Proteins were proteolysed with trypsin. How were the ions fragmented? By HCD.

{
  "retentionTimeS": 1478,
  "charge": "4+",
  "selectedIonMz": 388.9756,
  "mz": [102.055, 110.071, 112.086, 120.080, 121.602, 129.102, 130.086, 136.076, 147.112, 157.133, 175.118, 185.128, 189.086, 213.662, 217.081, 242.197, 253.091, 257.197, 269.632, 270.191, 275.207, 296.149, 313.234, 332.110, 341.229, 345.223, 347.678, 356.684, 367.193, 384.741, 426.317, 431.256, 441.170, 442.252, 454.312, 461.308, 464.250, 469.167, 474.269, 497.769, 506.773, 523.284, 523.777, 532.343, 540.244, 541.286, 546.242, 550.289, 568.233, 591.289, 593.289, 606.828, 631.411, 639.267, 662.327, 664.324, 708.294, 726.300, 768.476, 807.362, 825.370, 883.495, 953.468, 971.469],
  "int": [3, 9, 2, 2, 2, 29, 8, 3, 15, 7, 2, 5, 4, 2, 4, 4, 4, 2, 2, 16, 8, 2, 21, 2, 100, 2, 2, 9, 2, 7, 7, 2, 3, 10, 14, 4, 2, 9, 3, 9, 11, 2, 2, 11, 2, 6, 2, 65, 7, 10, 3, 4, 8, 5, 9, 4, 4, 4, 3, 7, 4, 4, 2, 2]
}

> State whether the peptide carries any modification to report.
No, there is none to report.

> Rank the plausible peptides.
RLAISEDHVASVKK (near certain)

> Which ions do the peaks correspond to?
102.055 is imm(E), 110.071 is imm(H), 112.086 is imm(R-NH3), 129.102 is y(1)-H2O+, 130.086 is y(1)-NH3+, 147.112 is y(1)+, 157.133 is int. LA-CO, 185.128 is int. LA, 189.086 is int. SE-CO, 217.081 is int. SE, 242.197 is a(2)+, 253.091 is int. DH, 257.197 is y(2)-H2O+, 270.191 is b(2)+, 275.207 is y(2)+, 313.234 is a(3)+, 332.110 is int. SED, 341.229 is b(3)+, 367.193 is y(10)+++, 384.741 is y(7)++, 426.317 is a(4)+, 442.252 is y(8)++, 454.312 is b(4)+, 461.308 is y(4)+, 469.167 is int. SEDH, 497.769 is y(9)-H2O++, 506.773 is y(9)++, 532.343 is y(5)+, 541.286 is y(10)-H2O++, 550.289 is y(10)++, 606.828 is y(11)++, 631.411 is y(6)+, 768.476 is y(7)+, 883.495 is y(8)+

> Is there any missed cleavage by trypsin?
The sequence shows 2: after R1 and K13.

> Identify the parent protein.
Echinoderm microtubule-associated protein-like 4 (EML4, Q9HC35), residues 51 to 64.

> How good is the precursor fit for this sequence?
Against the calculated m/z of 388.9756, the error is 0.0 ppm.

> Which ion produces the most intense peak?
m/z 341.229, ion b(3)+, the first 3 residues (RLA), charge 1+.